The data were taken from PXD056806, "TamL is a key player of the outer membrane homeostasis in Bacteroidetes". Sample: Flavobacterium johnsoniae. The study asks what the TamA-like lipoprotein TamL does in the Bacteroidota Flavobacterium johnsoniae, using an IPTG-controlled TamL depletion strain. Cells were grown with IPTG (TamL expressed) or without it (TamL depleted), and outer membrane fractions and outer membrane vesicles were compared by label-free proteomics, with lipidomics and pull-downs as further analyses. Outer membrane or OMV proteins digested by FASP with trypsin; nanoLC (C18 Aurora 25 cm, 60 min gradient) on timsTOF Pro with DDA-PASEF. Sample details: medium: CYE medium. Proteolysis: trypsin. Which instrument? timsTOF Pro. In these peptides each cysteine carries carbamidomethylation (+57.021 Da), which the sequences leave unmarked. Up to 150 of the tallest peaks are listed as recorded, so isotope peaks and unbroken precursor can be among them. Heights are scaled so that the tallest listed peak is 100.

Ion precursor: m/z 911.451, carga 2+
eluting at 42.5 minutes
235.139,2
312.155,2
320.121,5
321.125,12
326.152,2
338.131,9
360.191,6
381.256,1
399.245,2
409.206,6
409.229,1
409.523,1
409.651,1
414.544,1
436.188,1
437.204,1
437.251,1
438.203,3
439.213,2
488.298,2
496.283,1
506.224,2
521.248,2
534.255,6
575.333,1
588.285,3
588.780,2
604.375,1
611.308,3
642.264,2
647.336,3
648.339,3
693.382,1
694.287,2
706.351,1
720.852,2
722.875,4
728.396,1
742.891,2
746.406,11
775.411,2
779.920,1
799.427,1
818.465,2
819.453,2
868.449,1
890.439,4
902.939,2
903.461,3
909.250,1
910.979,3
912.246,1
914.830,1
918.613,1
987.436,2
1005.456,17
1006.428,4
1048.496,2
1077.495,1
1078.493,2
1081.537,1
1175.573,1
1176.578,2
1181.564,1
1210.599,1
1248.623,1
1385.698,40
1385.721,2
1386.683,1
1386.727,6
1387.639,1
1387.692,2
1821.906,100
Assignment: SSYVPLVAN[+0.9840]DSAENKAR, probability 99%
Matched intensity: 39%
Backbone bonds with an ion: 9 of 16
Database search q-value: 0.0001
Source protein: Chemotaxis protein MotB (SAMN05444388_11065, A0A1M5SNU0)
Residues: 233-249
Peak annotations: 488.30: y4 | 775.41: y7 +SAE | 890.44: y8 +D | 1005.46: y9 +N[+0.9840] | 1175.57: y11 +VA | 588.29: y11²⁺ | 1385.70: y13 +PL | 742.89: y14²⁺ +V | 338.13: b3 +SSY | 437.20: b4 +V | 534.26: b5 +P | 647.34: b6 +L | 746.41: b7 +V | 987.44: y9-H2O | 320.12: b3-H2O | 728.40: b7-H2O | 799.43: b8-H2O | 409.21: a4 | 902.94: precursor-NH3²⁺ | 360.19: internal-YVP | 648.34: b6 M+1